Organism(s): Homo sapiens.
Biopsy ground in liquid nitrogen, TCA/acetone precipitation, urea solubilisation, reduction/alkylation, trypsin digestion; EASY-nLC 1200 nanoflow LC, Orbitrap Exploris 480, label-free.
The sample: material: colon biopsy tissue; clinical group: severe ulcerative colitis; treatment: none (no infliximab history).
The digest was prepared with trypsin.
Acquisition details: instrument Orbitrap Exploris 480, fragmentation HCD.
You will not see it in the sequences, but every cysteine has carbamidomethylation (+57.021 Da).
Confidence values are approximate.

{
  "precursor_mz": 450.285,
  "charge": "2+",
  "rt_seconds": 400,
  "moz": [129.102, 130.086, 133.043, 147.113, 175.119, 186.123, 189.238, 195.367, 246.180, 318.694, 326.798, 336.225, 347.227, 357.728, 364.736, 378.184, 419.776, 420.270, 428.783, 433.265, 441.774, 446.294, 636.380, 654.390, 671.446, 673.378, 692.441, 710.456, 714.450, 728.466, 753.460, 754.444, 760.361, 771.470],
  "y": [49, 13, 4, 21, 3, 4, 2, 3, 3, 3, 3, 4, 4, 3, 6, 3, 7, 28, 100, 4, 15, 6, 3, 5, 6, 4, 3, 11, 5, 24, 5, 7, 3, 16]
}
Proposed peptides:
1) KGPK[+43.0058]VTVK	0.75
2) K[+43.0058]GPKVTVK	0.10
Same sequence; the site is what is uncertain.
Organism: Homo sapiens
Precursor neutral mass: 898.555 Da
Ions assigned, assuming the first:
- y1-18, 129.102
- y1-17, 130.086
- y1, 147.113
- b2, 186.123
- y2, 246.180
- b6-18^2, 318.694
- y3, 347.227
- y6^2, 357.728
- precursor-17^2, 441.774
- y4, 446.294
- b6-18, 636.380
- b6, 654.390
- y6, 714.450
- b7, 753.460
- y7-17, 754.444
- y7, 771.470